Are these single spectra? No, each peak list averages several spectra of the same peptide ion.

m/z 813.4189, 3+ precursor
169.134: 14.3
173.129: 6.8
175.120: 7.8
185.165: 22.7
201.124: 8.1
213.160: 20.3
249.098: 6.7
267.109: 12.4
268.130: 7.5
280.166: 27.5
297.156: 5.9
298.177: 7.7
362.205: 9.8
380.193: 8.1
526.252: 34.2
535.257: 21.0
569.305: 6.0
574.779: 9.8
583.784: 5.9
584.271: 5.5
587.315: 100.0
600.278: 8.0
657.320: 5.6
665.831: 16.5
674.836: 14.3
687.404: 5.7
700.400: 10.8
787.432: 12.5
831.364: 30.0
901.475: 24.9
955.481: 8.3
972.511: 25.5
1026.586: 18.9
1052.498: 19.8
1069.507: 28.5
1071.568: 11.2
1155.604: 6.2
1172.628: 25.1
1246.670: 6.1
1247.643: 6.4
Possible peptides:
1. (pam)-SQTVHFQGNPVTVANSIPQAGSK (90%)
Chemical formula: C105H168N32O35
Theoretical neutral mass: 2437.2350 Da
Matched intensity: 48%
Protein's organism: Escherichia coli
Residues the ladder does not order: S1-V11, T12-V13, P18-Q19, A20-K23
Ion assignments: y4 (362.205); y6 (587.315); y7 (700.400); y8 (787.432); y9 (901.475); y10 (972.511); y12 (1172.628); y6-18 (569.305); y10-17 (955.481); y12-17 (1155.604); b9-18 (1052.498); int(TV-28) (173.129); int(TV) (201.124); int(PVT-18) (280.166); int(PQA) (297.156); int(PVT) (298.177)

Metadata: The sample was taken from Escherichia coli. MS2 fragmentation method: HCD.